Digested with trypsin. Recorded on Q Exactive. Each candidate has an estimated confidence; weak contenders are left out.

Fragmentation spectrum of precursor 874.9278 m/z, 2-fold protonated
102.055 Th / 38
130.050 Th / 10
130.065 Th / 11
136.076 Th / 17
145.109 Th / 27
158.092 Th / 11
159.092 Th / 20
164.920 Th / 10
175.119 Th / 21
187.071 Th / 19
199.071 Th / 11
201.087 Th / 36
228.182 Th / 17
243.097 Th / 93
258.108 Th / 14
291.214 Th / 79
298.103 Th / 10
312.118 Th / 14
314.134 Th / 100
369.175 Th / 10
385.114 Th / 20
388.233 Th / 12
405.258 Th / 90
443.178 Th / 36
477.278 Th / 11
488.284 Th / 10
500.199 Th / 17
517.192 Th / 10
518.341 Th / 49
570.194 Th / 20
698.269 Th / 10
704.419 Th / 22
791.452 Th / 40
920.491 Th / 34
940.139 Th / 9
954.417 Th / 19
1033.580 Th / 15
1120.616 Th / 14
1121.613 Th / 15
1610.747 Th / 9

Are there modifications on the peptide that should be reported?
Yes, this peptide has acetylation on the N-terminus and an iTRAQ 4-plex tag on K14.

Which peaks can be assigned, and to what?
102.055 = imm E, 145.109 = cleaved tag, 159.092 = imm W, 187.071 = int. EG, 201.087 = int. EA, 243.097 = b2, 258.108 = int. AEG, 291.214 = y1, 314.134 = b3, 388.233 = y2-NH3, 405.258 = y2, 443.178 = b4, 500.199 = b5, 518.341 = y3, 698.269 = b7-H2O, 704.419 = y4, 791.452 = y5, 920.491 = y6, 1033.580 = y7, 1120.616 = y8, 1121.613 = y8 isotope

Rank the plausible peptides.
[Acetyl]-AEAEGESLESWLNK[iTRAQ4plex]
Confidence: 99%
Alternatives: -

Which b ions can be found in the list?
b2, b3, b4 and b5.

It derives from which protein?
ADP-ribosylation factor-binding protein GGA3 (Gga3, Q8BMI3), residues 2 to 15.

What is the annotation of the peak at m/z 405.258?
The ion y2 accounts for m/z 405.258: the last 2 residues (NK), charge 1+.